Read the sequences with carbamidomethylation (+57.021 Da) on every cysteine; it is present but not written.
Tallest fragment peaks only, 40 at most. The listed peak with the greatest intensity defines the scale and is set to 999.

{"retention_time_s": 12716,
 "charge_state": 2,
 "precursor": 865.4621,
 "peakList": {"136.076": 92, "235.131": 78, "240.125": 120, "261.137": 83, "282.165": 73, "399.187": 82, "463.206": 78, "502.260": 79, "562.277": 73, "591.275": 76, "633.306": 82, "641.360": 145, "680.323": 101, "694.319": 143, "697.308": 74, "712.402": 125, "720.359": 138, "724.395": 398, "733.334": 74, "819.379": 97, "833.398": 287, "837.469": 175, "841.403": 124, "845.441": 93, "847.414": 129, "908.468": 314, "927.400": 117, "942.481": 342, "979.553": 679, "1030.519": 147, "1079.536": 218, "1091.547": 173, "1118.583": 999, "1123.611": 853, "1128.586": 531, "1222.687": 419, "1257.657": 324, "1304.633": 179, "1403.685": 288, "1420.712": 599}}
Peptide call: GSTVYVGSPGIAYAFLK (0.90)
Chemical formula: C82H124N18O23
Monoisotopic mass: 1728.9087 Da
Mass error: +0.6 ppm
Bond coverage: 5 of 16
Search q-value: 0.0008
Source protein: Lanthionine synthetase C family protein (BN1205_034575, V4YR89)
Observed mass: 1728.910 Da
Order taken from the database: G1-Y5, G7-S8, P9-I11, Y13-K17
Assignments: 136.076 = imm Y, 641.360 = y5, 712.402 = y6, 979.553 = y9, 1123.611 = y11, 1222.687 = y12

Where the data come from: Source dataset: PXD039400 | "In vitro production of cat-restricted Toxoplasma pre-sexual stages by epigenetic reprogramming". The study covers Homo sapiens and Toxoplasma gondii RH. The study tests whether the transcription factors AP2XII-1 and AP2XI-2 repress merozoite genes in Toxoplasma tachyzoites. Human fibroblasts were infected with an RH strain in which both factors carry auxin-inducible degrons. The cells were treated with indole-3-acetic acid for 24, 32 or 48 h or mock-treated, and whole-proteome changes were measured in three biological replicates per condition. Digestion was done with trypsin. Source instrument: Q Exactive HF.